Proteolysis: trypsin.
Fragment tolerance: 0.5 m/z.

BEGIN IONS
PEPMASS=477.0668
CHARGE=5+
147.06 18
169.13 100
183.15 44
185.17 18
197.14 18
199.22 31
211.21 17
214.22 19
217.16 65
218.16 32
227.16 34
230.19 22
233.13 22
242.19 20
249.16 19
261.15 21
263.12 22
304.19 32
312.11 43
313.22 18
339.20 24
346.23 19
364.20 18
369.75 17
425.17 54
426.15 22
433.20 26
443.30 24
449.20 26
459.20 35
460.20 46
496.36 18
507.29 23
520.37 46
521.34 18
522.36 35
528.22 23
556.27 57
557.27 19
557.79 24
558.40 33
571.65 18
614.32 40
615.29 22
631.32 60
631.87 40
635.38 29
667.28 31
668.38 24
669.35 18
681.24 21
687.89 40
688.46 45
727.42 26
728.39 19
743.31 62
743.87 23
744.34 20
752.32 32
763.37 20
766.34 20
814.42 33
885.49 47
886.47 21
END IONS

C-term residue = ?
Lysine, symbol K.

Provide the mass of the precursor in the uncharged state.
First m/z − 1.00728, then × 5: 2380.298 Da.

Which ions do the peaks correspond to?
y1 +K (147.06) | y2 +A (218.16) | y3 +K (346.23) | y4 +S (433.20) | y5 +S (520.37) | y6 +F (667.28) | y7 +F (814.42) | y8 +A (885.49) | y8 2+ (443.30) | y9 2+ +K (507.29) | y10 2+ +T (557.79) | y11 2+ +F (631.32) | y12 2+ +I (687.89) | y12 3+ (459.20) | y13 2+ +Q (752.32) | b5 (556.27) | b7 +LP (766.34) | b2-H2O (227.16) | a2 (217.16) | a3 (304.19) | a5 (528.22) | y5 M+1 (521.34) | b5 M+1 (557.27) | y8 M+1 (886.47)

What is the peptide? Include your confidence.
LMSSHLPIQIFTKAFFSSKAK (confident, 99%)

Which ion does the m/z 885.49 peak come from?
m/z 885.49 is due to y8, that is, the last 8 residues (AFFSSKAK), charge 1+.